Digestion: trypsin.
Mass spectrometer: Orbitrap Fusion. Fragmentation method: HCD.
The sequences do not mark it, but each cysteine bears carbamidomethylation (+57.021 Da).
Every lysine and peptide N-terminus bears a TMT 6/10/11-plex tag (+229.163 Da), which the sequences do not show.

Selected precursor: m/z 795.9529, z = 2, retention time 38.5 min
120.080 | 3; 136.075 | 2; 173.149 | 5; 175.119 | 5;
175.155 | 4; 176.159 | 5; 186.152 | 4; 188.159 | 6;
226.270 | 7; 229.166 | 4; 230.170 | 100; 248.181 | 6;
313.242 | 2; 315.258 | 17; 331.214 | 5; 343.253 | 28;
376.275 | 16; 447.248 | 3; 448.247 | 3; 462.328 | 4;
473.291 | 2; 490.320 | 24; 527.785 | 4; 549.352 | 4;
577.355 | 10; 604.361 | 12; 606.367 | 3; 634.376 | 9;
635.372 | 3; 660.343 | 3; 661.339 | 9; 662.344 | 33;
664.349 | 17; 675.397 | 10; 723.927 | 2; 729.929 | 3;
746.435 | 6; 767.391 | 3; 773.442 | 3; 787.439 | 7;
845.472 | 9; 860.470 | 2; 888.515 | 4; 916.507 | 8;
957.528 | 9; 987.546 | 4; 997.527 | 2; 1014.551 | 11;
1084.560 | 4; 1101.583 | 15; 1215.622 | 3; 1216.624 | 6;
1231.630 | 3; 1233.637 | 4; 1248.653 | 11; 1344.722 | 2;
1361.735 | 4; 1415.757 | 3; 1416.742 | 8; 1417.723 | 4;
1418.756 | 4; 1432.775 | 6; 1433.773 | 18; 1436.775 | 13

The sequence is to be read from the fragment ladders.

Charge 2+ and m/z 795.9529 put the neutral mass of the precursor at 1589.891 Da.

The y series is read from the C-terminus and starts from water plus a proton (19.018):
y1 376.275: +357.257 = K(+229.16)
y3 604.361: +228.086 = a gap that fits M + P, or N + N (order open)
y4 675.397: +71.036 = A
y5 746.435: +71.038 = A
y6 860.470: +114.035 = N
y7 957.528: +97.058 = P
y8 1014.551: +57.023 = G
y10 1248.653: +234.102 = a gap that fits A + Y, or F + S, or H + P (order open)
Between the last y ion and the whole peptide (MH+): 342.25 = L/I with the terminal +229.16

We read the b series from the N-terminus, starting from a proton (1.007):
b1 343.253: +342.246 = L/I with the terminal +229.16
b2 490.320: +147.067 = F
b3 577.355: +87.035 = S
b4 634.376: +57.021 = G
b6 845.472: +211.096 = a gap that fits N + P (order open)
b7 916.507: +71.035 = A
b8 987.546: +71.039 = A
b9 1101.583: +114.037 = N
b10 1215.622: +114.039 = N
Beyond the last b ion, up to the whole peptide (MH+, less water): 357.27 = K(+229.16)

Match = LFSGPNAANNK, mass (calc.) = 1589.893 Da. Telling L from I takes more than these masses.

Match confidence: 99%
Peak labels: 120.080 -> imm(F), 230.170 -> cleaved tag, 315.258 -> a1, 343.253 -> b1, 376.275 -> y1, 462.328 -> a2, 473.291 -> y2-NH3, 490.320 -> b2, 549.352 -> a3, 577.355 -> b3, 604.361 -> y3, 634.376 -> b4, 675.397 -> y4, 746.435 -> y5, 787.439 -> p-NH3^2, 845.472 -> b6, 860.470 -> y6, 888.515 -> a7, 916.507 -> b7, 957.528 -> y7, 987.546 -> b8, 997.527 -> y8-NH3, 1014.551 -> y8, 1084.560 -> b9-NH3, 1101.583 -> b9, 1215.622 -> b10, 1231.630 -> y10-NH3, 1248.653 -> y10